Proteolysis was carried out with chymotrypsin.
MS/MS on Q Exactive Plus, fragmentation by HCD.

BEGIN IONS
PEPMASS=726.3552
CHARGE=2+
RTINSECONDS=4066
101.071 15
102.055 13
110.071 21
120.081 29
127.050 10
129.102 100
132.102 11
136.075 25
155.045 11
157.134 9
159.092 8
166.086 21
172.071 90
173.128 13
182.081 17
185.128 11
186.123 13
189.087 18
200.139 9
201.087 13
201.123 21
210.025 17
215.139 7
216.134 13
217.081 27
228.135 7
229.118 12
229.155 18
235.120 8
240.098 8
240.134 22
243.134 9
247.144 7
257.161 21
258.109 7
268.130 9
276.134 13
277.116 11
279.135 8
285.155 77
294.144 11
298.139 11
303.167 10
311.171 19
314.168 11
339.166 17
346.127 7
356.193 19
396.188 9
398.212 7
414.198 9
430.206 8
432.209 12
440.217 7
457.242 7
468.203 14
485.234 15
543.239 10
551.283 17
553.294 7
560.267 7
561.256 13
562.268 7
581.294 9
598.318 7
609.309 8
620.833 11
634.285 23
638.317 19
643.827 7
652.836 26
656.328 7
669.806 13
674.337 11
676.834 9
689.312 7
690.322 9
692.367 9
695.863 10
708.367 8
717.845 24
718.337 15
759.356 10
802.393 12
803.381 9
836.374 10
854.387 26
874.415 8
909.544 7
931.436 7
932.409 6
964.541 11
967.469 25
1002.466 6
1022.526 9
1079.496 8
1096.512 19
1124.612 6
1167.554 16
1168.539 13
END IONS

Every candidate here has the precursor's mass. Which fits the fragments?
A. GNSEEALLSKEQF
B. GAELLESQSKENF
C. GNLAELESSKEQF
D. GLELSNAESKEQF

Answer: C

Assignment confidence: 99%
Interpreted peaks:
- 101.071: Imm-Q
- 102.055: Imm-E
- 120.081: Imm-F
- 155.045: b2-NH3+
- 166.086: y1+
- 172.071: b2+
- 257.161: a3+
- 268.130: b3-NH3+
- 276.134: y2-H2O+
- 277.116: y2-NH3+
- 285.155: b3+
- 294.144: y2+
- 303.167: internal SSK
- 314.168: internal LAE
- 339.166: b4-NH3+
- 356.193: b4+
- 432.209: internal ESSK
- 457.242: a5+
- 485.234: b5+
- 551.283: y4+
- 581.294: b6-NH3+
- 598.318: b6+
- 638.317: y5+
- 717.845: p-NH3++
- 836.374: y7-H2O+
- 854.387: y7+
- 967.469: y8+
- 1079.496: y9-NH3+
- 1096.512: y9+
- 1167.554: y10+